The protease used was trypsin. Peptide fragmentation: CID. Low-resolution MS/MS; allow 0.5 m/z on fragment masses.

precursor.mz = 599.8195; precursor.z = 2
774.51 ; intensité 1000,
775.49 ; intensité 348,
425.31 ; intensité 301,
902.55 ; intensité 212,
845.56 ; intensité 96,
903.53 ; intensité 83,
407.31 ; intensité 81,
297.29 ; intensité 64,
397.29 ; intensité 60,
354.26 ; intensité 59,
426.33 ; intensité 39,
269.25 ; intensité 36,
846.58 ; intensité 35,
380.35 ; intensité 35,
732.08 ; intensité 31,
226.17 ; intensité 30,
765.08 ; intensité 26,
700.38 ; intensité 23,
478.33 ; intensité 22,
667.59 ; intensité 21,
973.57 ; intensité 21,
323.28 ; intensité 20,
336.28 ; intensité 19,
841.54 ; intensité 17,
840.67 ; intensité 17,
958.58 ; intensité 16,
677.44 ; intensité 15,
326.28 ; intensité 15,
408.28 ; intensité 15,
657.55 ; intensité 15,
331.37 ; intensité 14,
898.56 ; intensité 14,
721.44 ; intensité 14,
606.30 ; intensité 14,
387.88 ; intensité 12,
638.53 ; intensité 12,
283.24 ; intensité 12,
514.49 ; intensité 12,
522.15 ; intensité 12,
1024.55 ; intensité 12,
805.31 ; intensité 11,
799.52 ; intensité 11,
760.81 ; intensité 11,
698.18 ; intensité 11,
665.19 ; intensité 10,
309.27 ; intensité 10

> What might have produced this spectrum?
AGPAGAPAQFGVR
Certainty: 0.99

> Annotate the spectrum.
b3 226.17
a4 269.25
b4 297.29
b5 354.26
a6 397.29
b6-H2O 407.31
b6-H2O 13C 408.28
b6 425.31
b6 13C 426.33
y4 478.33
b9 721.44
y7 774.51
y7 13C 775.49
y8 845.56
y8 13C 846.58
y9 902.55
y9 13C 903.53
y10 973.57

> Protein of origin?
Phospholipase (B9G79_11260, A0A1Z3N9F4, Bdellovibrio bacteriovorus), residues 259 to 271.

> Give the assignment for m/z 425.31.
Peak m/z 425.31 -> b6: the first 6 residues (AGPAGA), charge 1+.